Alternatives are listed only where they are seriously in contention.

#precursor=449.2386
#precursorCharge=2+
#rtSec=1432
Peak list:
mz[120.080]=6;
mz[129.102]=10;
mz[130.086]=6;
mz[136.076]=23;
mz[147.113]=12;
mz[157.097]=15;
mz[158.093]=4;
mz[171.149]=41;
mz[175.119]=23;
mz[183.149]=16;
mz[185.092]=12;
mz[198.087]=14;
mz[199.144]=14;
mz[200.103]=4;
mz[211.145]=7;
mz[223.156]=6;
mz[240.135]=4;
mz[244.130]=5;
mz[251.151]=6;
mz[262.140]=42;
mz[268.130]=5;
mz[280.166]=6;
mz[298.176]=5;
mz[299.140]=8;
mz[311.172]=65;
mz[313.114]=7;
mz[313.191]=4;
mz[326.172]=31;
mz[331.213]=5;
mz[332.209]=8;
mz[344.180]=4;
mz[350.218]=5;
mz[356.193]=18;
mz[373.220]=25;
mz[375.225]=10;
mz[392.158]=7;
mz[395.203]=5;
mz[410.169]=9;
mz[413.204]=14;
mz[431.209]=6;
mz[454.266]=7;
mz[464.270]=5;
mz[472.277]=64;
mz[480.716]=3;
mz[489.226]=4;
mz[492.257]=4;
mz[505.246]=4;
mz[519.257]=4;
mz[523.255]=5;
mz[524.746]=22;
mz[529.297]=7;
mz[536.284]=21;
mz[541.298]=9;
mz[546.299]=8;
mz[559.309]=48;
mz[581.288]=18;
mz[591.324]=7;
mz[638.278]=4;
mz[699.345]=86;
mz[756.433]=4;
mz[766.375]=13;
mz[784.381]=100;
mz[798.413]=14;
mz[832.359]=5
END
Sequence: ID[Dehydrated]GASPLDK (0.85)
Modified residues: dehydration on D2; Intensity explained: 42%; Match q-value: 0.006; Protein's organism: Mus musculus
What each peak is: 147.113 y1 +K | 262.140 y2 +D | 375.225 y3 +L | 472.277 y4 +P | 559.309 y5 +S | 344.180 y7^2 +GA | 784.381 y8 +D[Dehydrated] | 268.130 b3 +ID[Dehydrated]G | 523.255 b6 +ASP | 129.102 y1-H2O | 130.086 y1-NH3 | 244.130 y2-H2O | 454.266 y4-H2O | 541.298 y5-H2O | 766.375 y8-H2O | 505.246 b6-H2O | 240.135 a3 | 280.166 internal SPL-H2O | 298.176 internal SPL | 313.114 internal D[Dehydrated]GAS | 326.172 internal PLD | 413.204 internal SPLD

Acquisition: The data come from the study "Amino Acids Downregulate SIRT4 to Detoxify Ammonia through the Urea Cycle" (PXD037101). Organism of origin: Mus musculus. Recorded for this sample: material: liver; extract: carbamyl-lysine peptide immunoenrichment. The protein sample was treated with trypsin for digestion. Setup: Orbitrap Fusion Lumos, HCD.